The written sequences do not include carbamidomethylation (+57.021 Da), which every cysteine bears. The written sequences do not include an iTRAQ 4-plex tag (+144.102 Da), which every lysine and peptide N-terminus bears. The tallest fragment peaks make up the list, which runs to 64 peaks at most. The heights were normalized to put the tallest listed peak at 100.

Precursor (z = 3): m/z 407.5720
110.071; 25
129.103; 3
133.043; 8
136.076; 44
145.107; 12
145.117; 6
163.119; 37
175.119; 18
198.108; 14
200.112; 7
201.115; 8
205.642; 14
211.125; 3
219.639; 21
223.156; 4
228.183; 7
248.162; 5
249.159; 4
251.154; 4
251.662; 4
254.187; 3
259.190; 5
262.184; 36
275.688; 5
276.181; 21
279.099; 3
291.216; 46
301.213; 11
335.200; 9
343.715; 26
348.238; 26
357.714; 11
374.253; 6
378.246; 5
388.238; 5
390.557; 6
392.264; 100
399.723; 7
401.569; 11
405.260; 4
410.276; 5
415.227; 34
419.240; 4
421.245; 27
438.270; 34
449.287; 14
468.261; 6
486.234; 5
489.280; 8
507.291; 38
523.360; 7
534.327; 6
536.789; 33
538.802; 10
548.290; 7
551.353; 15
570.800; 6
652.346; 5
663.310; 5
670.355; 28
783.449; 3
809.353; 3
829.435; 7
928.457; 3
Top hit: RHIYDTK (prob. 99%)
Chemical formula: C49[13C]6H89N15[15N]2O14
Monoisotopic mass: 1219.6917 Da
Intensity explained: 59%
Bonds covered: 6 of 6
Source protein: Calponin-2 (CNN2, Q99439)
Residues whose order the peaks leave open: none
Peak annotations: Imm-H at 110.071, Imm-Y at 136.076, whole tag at 145.107, b2-NH3++ at 211.125, b2++ at 219.639, internal HI-CO at 223.156, internal HI at 251.154, b3++ at 276.181, internal YD at 279.099, y1 at 291.216, b1 at 301.213, b4++ at 357.714, y2-H2O at 374.253, y2 at 392.264, prec-H2O+++ at 401.569, a2 at 410.276, b5++ at 415.227, b2-NH3 at 421.245, b2 at 438.270, y3-H2O at 489.280, y3 at 507.291, a3 at 523.360, b3-NH3 at 534.327, b3 at 551.353, y4-H2O at 652.346, y4 at 670.355

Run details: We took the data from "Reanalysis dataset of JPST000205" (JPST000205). Source organism: Homo sapiens. Proteins were subjected to digestion with trypsin. The measurements were made on LTQ Orbitrap Velos.